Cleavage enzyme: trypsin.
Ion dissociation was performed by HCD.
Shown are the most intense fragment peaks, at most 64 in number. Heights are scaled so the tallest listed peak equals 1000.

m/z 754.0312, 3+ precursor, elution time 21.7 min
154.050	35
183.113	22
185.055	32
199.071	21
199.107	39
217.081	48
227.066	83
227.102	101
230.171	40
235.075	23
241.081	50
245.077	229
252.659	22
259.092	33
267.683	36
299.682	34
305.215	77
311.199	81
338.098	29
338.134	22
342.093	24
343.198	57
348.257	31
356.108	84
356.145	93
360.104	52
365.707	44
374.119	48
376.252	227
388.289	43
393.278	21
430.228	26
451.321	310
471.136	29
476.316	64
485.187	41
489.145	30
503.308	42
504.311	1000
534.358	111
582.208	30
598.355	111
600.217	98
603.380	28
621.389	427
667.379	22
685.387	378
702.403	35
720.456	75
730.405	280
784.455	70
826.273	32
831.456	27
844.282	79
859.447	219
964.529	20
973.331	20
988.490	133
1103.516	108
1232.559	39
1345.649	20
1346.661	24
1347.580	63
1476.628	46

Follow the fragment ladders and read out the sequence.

Precursor record: m/z 754.0312 | charge 3+ | neutral mass 2259.072 Da.

The y ladder begins at 19.018 (water plus a proton) and is read from the C-terminus:
y1 451.321: +432.303 = K(+304.21)
y2 598.355: +147.034 = M(+15.99)
y3 685.387: +87.032 = S
y4 784.455: +99.068 = V
End of the y ladder to MH+: 1475.62 = a gap, not read here

The b-ion series, read from the N-terminus, with a start of 1.007 (one proton):
b1 376.252: +375.245 = A with the terminal +304.21
b2 504.311: +128.059 = Q
b4 730.405: +226.094 = perhaps E + P (order unknown)
b5 859.447: +129.042 = E
b6 988.490: +129.043 = E
b7 1103.516: +115.026 = D
b8 1232.559: +129.043 = E
b9 1347.580: +115.021 = D
b10 1476.628: +129.048 = E

Partial sequence: [TMTpro]-AQ{226.094}EEDEDEVSM[Oxidation]K[TMTpro].

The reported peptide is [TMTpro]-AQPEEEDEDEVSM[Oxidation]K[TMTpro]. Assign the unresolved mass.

- PE: calculated 226.095, observed 226.094
Peptide mass: 2259.071 Da (calculated).

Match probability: 99%
Matched peaks: 451.321 y1 | 598.355 y2 | 299.682 y2++ | 685.387 y3 | 343.198 y3++ | 784.455 y4 | 376.252 b1 | 504.311 b2 | 730.405 b4 | 859.447 b5 | 988.490 b6 | 1103.516 b7 | 1232.559 b8 | 1347.580 b9 | 1476.628 b10 | 534.358 y2-CH4SO | 267.683 y2-CH4SO++ | 621.389 y3-CH4SO | 667.379 y3-H2O | 311.199 y3-CH4SO++ | 720.456 y4-CH4SO | 964.529 y6-CH4SO | 348.257 a1 | 476.316 a2 | 831.456 a5 | 199.107 int(PE-CO) | 217.081 int(ED-CO) | 227.066 int(ED-H2O) | 227.102 int(PE) | 235.075 int(SM[Oxidation]) | 241.081 int(EE-H2O) | 245.077 int(ED) | 259.092 int(EE) | 338.134 int(PEE-H2O) | 342.093 int(DED-H2O) | 356.108 int(EED-H2O) | 356.145 int(PEE) | 360.104 int(DED) | 374.119 int(EED) | 485.187 int(PEEE) | 489.145 int(EDED) | 600.217 int(PEEED) | 305.215 tag ion